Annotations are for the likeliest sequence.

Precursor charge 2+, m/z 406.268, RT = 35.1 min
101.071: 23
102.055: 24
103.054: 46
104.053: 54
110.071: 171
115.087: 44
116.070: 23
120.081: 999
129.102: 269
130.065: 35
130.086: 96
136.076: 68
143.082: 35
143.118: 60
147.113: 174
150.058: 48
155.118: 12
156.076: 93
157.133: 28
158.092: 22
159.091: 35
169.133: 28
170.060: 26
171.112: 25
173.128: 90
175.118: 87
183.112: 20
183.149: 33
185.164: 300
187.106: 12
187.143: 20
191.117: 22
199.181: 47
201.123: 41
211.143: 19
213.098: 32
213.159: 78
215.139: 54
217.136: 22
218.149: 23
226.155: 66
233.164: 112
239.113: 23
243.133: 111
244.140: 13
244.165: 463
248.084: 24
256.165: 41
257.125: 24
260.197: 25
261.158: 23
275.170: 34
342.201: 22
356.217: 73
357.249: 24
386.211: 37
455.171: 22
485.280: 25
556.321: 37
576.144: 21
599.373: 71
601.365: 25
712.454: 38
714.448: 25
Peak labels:
147.11	y(1)
244.17	y(2)
357.25	y(3)
599.37	y(5)
712.45	y(6)
213.16	b(2)
342.20	b(3)
129.10	y(1)-H2O
130.09	y(1)-NH3
226.16	y(2)-H2O
185.16	a(2)
356.22	internal LEL
102.06	imm E
Peptide: VLELIPK, probability 0.50; else VIELLPK, probability 0.50
Precursor neutral mass: 810.521 Da

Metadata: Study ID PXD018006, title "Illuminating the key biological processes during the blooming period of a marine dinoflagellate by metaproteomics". In terms of species, the sample is from Prorocentrum donghaiense. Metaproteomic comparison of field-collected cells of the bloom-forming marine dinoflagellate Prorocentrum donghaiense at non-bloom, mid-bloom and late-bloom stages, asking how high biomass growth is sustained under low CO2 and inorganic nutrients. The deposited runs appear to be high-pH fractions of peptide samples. Sample conditions: material: cells (field phytoplankton); setting: coastal sea, dinoflagellate bloom area; extract: tryptic peptides, high-pH reversed-phase fraction. Peptides were generated by digestion with trypsin. Fragmentation was carried out by HCD, with Q Exactive HF as the instrument.